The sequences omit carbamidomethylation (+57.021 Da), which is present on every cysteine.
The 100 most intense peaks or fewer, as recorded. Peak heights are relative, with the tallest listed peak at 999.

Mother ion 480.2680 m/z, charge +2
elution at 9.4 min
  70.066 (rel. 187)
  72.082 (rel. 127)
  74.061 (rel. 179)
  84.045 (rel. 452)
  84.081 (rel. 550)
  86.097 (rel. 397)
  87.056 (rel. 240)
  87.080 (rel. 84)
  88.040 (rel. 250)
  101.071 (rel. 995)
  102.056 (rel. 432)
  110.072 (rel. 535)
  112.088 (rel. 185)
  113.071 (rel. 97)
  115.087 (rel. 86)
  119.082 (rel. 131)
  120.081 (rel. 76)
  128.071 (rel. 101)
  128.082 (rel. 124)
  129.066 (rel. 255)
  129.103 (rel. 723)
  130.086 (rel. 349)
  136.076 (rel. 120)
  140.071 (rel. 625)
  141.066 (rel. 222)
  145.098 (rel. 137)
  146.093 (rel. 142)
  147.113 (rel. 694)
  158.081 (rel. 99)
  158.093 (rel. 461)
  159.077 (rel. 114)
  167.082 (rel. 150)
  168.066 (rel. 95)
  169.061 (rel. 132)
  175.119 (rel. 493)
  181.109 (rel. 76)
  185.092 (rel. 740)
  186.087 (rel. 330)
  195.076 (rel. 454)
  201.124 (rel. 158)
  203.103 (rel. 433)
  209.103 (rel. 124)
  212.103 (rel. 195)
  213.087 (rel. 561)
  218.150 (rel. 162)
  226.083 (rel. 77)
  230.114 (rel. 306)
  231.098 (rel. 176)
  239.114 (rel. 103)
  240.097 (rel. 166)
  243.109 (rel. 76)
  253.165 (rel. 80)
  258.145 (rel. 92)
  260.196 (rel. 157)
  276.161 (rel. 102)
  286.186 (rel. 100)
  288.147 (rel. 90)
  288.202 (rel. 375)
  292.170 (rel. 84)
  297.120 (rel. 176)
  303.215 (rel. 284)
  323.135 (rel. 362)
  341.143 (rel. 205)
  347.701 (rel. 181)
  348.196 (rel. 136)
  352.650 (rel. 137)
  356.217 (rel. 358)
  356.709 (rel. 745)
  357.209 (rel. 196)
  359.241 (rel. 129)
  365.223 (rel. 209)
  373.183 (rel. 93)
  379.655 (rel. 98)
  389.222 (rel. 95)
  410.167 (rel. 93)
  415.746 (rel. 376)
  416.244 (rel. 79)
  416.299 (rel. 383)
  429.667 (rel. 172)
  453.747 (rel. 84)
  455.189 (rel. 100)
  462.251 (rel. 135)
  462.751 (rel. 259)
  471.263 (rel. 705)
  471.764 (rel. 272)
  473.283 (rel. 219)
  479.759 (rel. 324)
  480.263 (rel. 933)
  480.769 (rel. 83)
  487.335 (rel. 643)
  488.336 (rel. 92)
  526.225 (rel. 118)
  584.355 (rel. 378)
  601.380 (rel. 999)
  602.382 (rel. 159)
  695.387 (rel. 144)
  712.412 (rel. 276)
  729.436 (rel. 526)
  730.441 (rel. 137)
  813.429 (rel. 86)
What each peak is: immonium T = 74.06, immonium E-H2O = 84.05, immonium K-NH3 = 84.08, immonium L/I = 86.10, immonium N = 87.06, immonium Q = 101.07, a1 = 102.06, immonium R-NH3 = 112.09, y1-H2O = 129.10, y1-NH3 = 130.09, y1 = 147.11, a2 = 203.10, b2-H2O = 213.09, b2 = 231.10, y2-NH3 = 286.19, y2 = 303.22, b3-H2O = 341.14, y6-NH3++ = 356.71, y6-NH3++ isotope = 357.21, y6++ = 365.22, y7++ = 415.75, y7++ isotope = 416.24, y3 = 416.30, b4-H2O = 455.19, precursor-H2O++ = 471.26, precursor-H2O++ isotope = 471.76, y4 = 487.34, y4 isotope = 488.34, b5-H2O = 526.23, y5-NH3 = 584.36, y5 = 601.38, y5 isotope = 602.38, y6-NH3 = 712.41, y6 = 729.44, y6 isotope = 730.44, b7 = 813.43
Interpretation: ETQNALRK
Confidence: 99%
Modifications: none | Theoretical neutral mass: 958.5196 Da | Error: +1.9 ppm | Backbone bonds with an ion: 7 of 7 | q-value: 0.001 | Taxon: Caenorhabditis elegans | Measured neutral mass: 958.521 Da | Order not fixed by the main ion series: none

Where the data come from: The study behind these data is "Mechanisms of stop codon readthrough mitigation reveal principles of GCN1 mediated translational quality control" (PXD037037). Species listed for the study: Caenorhabditis elegans and Homo sapiens. Protein cleavage by trypsin. Measured on Q Exactive HF (HCD).